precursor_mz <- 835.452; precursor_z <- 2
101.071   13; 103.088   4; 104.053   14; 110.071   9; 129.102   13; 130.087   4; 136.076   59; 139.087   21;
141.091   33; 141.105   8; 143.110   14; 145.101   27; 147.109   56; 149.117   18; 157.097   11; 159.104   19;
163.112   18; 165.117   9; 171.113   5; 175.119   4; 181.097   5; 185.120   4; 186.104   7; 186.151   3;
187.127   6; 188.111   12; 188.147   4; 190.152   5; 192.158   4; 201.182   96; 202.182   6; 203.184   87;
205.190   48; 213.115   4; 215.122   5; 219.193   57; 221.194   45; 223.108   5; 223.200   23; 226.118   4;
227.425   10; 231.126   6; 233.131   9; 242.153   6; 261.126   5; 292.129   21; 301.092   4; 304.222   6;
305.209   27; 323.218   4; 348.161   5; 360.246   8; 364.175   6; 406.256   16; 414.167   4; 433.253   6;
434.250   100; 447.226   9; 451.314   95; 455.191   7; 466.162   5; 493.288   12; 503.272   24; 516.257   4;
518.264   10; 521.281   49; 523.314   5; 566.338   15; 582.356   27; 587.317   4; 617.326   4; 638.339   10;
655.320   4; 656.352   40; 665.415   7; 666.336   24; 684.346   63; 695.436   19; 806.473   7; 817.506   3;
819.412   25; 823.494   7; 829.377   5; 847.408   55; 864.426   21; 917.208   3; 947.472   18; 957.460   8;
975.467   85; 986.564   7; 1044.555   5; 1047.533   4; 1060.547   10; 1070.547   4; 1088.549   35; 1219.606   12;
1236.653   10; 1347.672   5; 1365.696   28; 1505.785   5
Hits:
- (+304.21)-ESYYQLMK(+304.21) - confident
Calculated monoisotopic mass: 1668.9007 Da | Explained intensity: 48% | Measured neutral mass: 1668.889 Da
Interpreted peaks: immonium Q = 101.071; immonium M = 104.053; immonium Y = 136.076; int. YQ = 292.129; cleaved tag = 305.209; a1 = 406.256; b1 = 434.250; y1 = 451.314; int. YYQ = 455.191; a2 = 493.288; b2-H2O = 503.272; b2 = 521.281; y2 = 582.356; a3 = 656.352; b3-H2O = 666.336; b3 = 684.346; y3 = 695.436; y4-NH3 = 806.473; a4 = 819.412; y4 = 823.494; b4 = 847.408; a5 = 947.472; b5-H2O = 957.460; b5 = 975.467; y5 = 986.564; a6 = 1060.547; b6-H2O = 1070.547; b6 = 1088.549; y7 = 1236.653

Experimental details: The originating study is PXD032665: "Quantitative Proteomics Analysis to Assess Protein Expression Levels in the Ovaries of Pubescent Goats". The biological source of the sample is Capra hircus. Conditions of this sample: strain: Anhui white goat; material: ovary; itraq mix: prepubertal and pubertal ovaries. Protein digestion was performed with trypsin. MS used: Q Exactive HF.